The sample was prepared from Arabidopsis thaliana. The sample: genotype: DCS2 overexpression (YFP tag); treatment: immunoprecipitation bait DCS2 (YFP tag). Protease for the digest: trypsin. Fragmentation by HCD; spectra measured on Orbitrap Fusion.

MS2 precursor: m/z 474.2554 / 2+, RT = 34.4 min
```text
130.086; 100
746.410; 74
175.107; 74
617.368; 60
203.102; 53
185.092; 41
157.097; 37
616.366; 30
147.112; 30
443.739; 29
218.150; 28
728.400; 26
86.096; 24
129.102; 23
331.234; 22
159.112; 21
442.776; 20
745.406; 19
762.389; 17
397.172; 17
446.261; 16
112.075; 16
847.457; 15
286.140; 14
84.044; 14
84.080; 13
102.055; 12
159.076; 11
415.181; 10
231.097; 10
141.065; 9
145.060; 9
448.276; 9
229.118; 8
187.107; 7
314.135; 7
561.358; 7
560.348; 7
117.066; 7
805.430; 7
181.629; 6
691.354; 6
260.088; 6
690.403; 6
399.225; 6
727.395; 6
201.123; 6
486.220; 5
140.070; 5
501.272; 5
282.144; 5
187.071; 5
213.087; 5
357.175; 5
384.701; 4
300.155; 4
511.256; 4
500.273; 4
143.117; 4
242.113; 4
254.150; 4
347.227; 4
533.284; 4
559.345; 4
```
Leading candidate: TTEGIDLAK [confident, 99%]
Mods: none; Theoretical neutral mass: 946.4971 Da; Mass error: -0.9 ppm; Matched intensity: 56%; Bond coverage: 7 of 8; Observed mass: 946.496 Da; Stretches of unproven order: none
Fragment annotation: imm(E-H2O) = 84.044, imm(K-NH3) = 84.080, imm(L/I) = 86.096, imm(E) = 102.055, y1-H2O = 129.102, y1-NH3 = 130.086, y1 = 147.112, int(EG-CO) = 159.076, a2 = 175.107, b2-H2O = 185.092, int(EG) = 187.071, y2-NH3 = 201.123, b2 = 203.102, int(TE-H2O) = 213.087, y2 = 218.150, int(ID) = 229.118, int(TE) = 231.097, int(EGI-H2O) = 282.144, int(GID) = 286.140, int(EGI) = 300.155, b3-H2O = 314.135, y3 = 331.234, int(GIDL) = 399.225, int(EGID) = 415.181, y4 = 446.261, y5 = 559.345, y6 = 616.366, y7-H2O = 727.395, y7 = 745.406
Likely also present: SGDELTSLK/2 at m/z 475.24, with b2 = 145.060, b3 = 260.088, y3 = 347.227, y4 = 448.276, y5 = 561.358, y6 = 690.403, y7 = 805.430